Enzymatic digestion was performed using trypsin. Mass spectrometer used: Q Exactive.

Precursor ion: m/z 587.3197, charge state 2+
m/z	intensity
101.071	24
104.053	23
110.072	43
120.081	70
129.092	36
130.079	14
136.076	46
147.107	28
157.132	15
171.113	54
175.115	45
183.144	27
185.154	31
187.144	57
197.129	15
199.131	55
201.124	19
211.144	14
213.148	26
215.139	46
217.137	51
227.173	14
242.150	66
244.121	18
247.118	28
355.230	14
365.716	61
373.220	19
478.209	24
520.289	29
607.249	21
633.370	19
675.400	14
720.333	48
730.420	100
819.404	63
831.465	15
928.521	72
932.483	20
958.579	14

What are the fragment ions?
478.209  y(4)
607.249  y(5)
720.333  y(6)
819.404  y(7)
932.483  y(8)
242.150  b(3)
355.230  b(4)
101.071  a(2)
104.053  immonium M

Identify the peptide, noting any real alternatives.
  GALIVLEGMDR	high

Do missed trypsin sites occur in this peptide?
Zero missed sites.

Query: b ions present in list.
b3 and b4.